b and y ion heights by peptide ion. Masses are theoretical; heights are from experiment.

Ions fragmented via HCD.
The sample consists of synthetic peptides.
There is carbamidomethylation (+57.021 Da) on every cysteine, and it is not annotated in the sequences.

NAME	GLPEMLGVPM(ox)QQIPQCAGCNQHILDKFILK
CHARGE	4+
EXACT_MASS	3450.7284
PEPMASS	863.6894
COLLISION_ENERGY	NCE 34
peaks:
[147.113,10] (y1)
[171.113,6] (b2)
[260.197,18] (y2)
[268.166,4] (b3)
[373.281,9] (y3)
[397.208,8] (b4)
[520.349,10] (y4)
[528.249,30] (b5)
[563.853,2] (y9(2+))
[606.311,2] (y15(3+))
[641.333,12] (b6)
[648.444,17] (y5)
[681.349,26] (y17(3+))
[684.904,2] (y11(2+))
[698.354,8] (b7)
[719.043,2] (y18(3+))
[763.471,5] (y6)
[793.430,5] (y13(2+))
[797.423,17] (b8)
[828.948,8] (y14(2+))
[876.555,10] (y7)
[885.778,12] (y22(3+))
[908.964,18] (y15(2+))
[972.993,3] (y16(2+))
[989.639,7] (y8)
[1021.519,100] (y17(2+))
[1078.061,7] (y18(2+))
[1126.698,5] (y9)
[1297.628,3] (b12)
[1368.800,3] (y11)
[1585.852,3] (y13)

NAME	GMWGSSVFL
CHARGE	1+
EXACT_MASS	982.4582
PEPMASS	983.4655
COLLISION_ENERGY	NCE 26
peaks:
[279.170,81] (y2)
[432.170,38] (b4)
[519.202,76] (b5)
[606.234,54] (b6)
[705.302,100] (b7)
[795.404,78] (y7)
[852.371,68] (b8)

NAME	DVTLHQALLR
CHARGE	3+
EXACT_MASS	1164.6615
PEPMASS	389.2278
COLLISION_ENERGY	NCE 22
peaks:
[175.119,2] (y1)
[201.147,1] (y3(2+))
[215.103,11] (b2)
[288.203,3] (y2)
[300.695,1] (y5(2+))
[316.150,1] (b3)
[369.224,48] (y6(2+))
[401.287,3] (y3)
[425.767,12] (y7(2+))
[472.324,7] (y4)
[476.290,100] (y8(2+))
[525.825,2] (y9(2+))
[566.293,1] (b5)
[600.383,12] (y5)
[737.442,7] (y6)
[765.389,1] (b7)
[850.526,1] (y7)

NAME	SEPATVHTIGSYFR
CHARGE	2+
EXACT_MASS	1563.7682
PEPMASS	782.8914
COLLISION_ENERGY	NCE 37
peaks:
[175.119,24] (y1)
[217.082,16] (b2)
[490.751,13] (y8(2+))
[629.304,32] (y5)
[674.854,14] (y12(2+))
[742.388,39] (y6)
[843.436,81] (y7)
[980.495,100] (y8)
[1079.563,30] (y9)
[1180.611,28] (y10)
[1251.648,18] (y11)

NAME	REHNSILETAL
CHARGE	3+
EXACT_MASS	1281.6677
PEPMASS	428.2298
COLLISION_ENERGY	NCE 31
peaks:
[132.102,68] (y1)
[203.139,14] (y2)
[269.130,19] (b4(2+))
[312.646,100] (b5(2+))
[369.188,58] (b6(2+))
[423.210,7] (b3)
[425.730,25] (b7(2+))
[490.251,19] (b8(2+))
[537.253,10] (b4)
[624.285,43] (b5)
[737.369,85] (b6)
[850.453,27] (b7)
[979.496,13] (b8)

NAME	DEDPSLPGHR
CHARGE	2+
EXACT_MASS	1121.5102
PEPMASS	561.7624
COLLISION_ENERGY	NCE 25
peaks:
[175.119,4] (y1)
[245.077,22] (b2)
[312.178,1] (y2)
[333.688,1] (y6(2+))
[360.104,27] (b3)
[369.199,2] (y3)
[382.214,100] (y7(2+))
[439.728,35] (y8(2+))
[457.157,3] (b4)
[466.252,77] (y4)
[504.249,5] (y9(2+))
[579.336,7] (y5)
[657.273,13] (b6)
[666.368,12] (y6)
[763.421,57] (y7)
[878.448,17] (y8)
[948.406,1] (b9)

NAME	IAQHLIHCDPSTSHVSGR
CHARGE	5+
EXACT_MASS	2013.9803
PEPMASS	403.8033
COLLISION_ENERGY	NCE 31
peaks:
[175.119,21] (y1)
[185.128,4] (b2)
[232.140,11] (y2)
[278.154,40] (y5(2+))
[309.826,9] (y9(3+))
[319.172,80] (y3)
[321.670,12] (y6(2+))
[372.193,17] (y7(2+))
[415.709,21] (y8(2+))
[418.241,94] (y4)
[447.198,18] (y12(3+))
[450.246,18] (b4)
[464.236,100] (y9(2+))
[484.893,8] (y13(3+))
[522.588,5] (y14(3+))
[544.769,11] (b9(2+))
[555.300,29] (y5)
[563.330,16] (b5)
[568.274,18] (y15(3+))
[601.765,12] (y11(2+))
[642.332,36] (y6)
[670.294,17] (y12(2+))
[726.836,4] (y13(2+))
[743.379,24] (y7)
[830.411,29] (y8)
[927.464,30] (y9)
[1042.491,3] (y10)
[1202.522,8] (y11)

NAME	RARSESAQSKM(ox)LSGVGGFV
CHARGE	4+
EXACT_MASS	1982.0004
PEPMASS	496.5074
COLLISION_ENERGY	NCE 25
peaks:
[118.086,47] (y1)
[265.155,16] (y2)
[300.664,1] (b5(2+))
[322.176,1] (y3)
[379.198,1] (y4)
[379.699,1] (b7(2+))
[443.728,8] (b8(2+))
[454.570,2] (b12(3+))
[483.581,2] (b13(3+))
[487.244,6] (b9(2+))
[502.588,11] (b14(3+))
[535.611,12] (b15(3+))
[549.287,3] (y11(2+))
[551.292,2] (b10(2+))
[554.618,8] (b16(3+))
[573.625,68] (b17(3+))
[613.316,100] (y12(2+))
[622.648,42] (b18(3+))
[624.809,5] (b11(2+))
[681.351,5] (b12(2+))
[724.867,2] (b13(2+))
[753.378,1] (b14(2+))
[802.912,1] (b15(2+))
[859.934,10] (b17(2+))

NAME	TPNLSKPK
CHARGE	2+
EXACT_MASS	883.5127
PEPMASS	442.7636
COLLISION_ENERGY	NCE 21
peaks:
[147.113,43] (y1)
[199.108,37] (b2)
[244.166,44] (y2)
[343.713,54] (y6(2+))
[392.240,100] (y7(2+))
[426.235,32] (b4)
[641.362,48] (b6)
[686.420,57] (y6)

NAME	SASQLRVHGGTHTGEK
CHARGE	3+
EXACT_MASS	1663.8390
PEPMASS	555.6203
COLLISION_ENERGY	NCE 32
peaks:
[147.113,7] (y1)
[159.076,24] (b2)
[246.108,3] (b3)
[276.155,3] (y2)
[286.145,2] (y5(2+))
[322.180,2] (b6(2+))
[333.177,6] (y3)
[374.167,2] (b4)
[393.691,3] (y8(2+))
[434.225,9] (y4)
[440.243,7] (b8(2+))
[462.220,7] (y9(2+))
[468.754,2] (b9(2+))
[497.265,6] (b10(2+))
[511.754,1] (y10(2+))
[571.283,3] (y5)
[589.805,9] (y11(2+))
[616.318,5] (b12(2+))
[643.352,4] (b6)
[646.347,20] (y12(2+))
[666.842,3] (b13(2+))
[672.331,4] (y6)
[710.376,16] (y13(2+))
[729.353,5] (y7)
[742.421,8] (b7)
[753.892,100] (y14(2+))
[759.874,13] (b15(2+))
[786.374,20] (y8)
[789.411,11] (y15(2+))
[879.480,2] (b8)
[923.433,3] (y9)
[936.501,2] (b9)
[1022.501,1] (y10)

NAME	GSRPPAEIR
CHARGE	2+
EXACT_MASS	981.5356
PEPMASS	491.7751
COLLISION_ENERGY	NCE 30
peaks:
[145.061,6] (b2)
[175.119,44] (y1)
[288.203,42] (y2)
[301.162,65] (b3)
[341.698,41] (y6(2+))
[348.177,5] (b7(2+))
[419.748,3] (y7(2+))
[566.305,5] (b6)
[585.336,14] (y5)
[682.388,100] (y6)
[695.347,71] (b7)
[808.431,22] (b8)

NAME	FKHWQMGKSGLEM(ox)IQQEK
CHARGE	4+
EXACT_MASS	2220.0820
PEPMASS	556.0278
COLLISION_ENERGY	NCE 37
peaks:
[147.113,100] (y1)
[276.171,48] (b2)
[300.158,14] (b4(2+))
[404.214,53] (y3)
[413.230,59] (b3)
[498.915,12] (y13(3+))
[526.251,15] (b13(3+))
[532.273,72] (y4)
[594.293,12] (b10(2+))
[599.309,18] (b4)
[645.357,86] (y5)
[650.835,21] (b11(2+))
[715.356,69] (b12(2+))
[727.367,39] (b5)
[788.874,32] (b13(2+))
[792.392,21] (y6)
[858.408,12] (b6)